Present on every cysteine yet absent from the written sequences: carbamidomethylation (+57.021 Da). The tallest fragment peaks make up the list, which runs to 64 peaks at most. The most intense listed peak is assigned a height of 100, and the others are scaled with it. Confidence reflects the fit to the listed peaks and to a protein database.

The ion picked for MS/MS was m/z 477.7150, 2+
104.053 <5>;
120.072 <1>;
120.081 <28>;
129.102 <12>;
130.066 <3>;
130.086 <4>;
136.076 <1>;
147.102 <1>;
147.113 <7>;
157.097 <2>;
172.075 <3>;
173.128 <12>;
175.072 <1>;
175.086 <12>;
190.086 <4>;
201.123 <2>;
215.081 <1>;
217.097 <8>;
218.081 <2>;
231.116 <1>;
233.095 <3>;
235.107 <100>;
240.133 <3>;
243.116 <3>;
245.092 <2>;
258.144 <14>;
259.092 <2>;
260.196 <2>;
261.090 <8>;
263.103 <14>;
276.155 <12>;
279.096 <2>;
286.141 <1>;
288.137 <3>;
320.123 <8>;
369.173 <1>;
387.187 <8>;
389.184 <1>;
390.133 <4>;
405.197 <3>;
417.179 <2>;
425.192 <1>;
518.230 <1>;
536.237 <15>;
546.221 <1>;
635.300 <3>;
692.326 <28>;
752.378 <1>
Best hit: DFGVMEEK
Probability correct: 99%
Modifications: none | Formula: C41H63N9O15S | Theoretical neutral mass: 953.4164 Da | Precursor mass error: -1.0 ppm | Explained intensity: 81% | Bond coverage: 6 of 7 | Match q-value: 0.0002
Ions assigned:
104.053  imm(M)
120.081  imm(F)
129.102  y1-H2O+
130.086  y1-NH3+
147.113  y1+
157.097  int. GV
231.116  int. VM
233.095  int. ME-CO
235.107  a2+
245.092  b2-H2O+
258.144  y2-H2O+
259.092  int. EE
261.090  int. ME
263.103  b2+
276.155  y2+
288.137  int. GVM
320.123  b3+
387.187  y3-H2O+
390.133  int. MEE
405.197  y3+
417.179  int. GVME
518.230  y4-H2O+
536.237  y4+
635.300  y5+
692.326  y6+

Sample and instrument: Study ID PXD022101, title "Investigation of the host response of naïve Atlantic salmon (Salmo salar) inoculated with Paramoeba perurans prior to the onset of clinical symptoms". Sample origin: Salmo salar. Sample details: material: blood serum. Digestion of the proteins employed trypsin. Instrument: Q Exactive; fragmentation: HCD.